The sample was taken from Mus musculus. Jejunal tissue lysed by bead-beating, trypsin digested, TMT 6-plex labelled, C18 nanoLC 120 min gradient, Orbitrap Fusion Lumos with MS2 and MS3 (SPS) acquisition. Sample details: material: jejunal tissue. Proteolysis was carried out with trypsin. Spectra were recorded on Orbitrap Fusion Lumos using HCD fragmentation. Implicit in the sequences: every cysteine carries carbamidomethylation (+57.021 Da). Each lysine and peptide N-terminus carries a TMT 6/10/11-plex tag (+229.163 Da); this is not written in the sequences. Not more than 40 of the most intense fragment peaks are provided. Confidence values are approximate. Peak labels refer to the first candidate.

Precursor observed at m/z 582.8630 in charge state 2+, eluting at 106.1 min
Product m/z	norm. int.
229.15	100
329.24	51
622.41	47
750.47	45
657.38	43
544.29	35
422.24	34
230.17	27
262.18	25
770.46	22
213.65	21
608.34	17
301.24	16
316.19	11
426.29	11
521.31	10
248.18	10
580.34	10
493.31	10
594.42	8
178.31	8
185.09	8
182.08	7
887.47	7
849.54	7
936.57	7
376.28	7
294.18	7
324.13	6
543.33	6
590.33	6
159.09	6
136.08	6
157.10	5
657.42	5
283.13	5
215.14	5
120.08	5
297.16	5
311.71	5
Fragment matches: 229.15 is y(2), 316.19 is y(3), 329.24 is b(1), 426.29 is b(2), 622.41 is b(4), 750.47 is b(5), 849.54 is b(6), 936.57 is b(7), 301.24 is a(1), 594.42 is a(4), 157.10 is int SP-CO, 185.09 is int SP, 294.18 is int PPV, 422.24 is int PPVQ, 521.31 is int PPVQV, 608.34 is int PPVQVS, 230.17 is whole tag
Plausible peptides:
  VPPVQVSPL | confident
Chemical formula: C52[13C]4H94N11[15N]O14
Mass error: -0.2 ppm
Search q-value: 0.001
Protein's organism: Mus musculus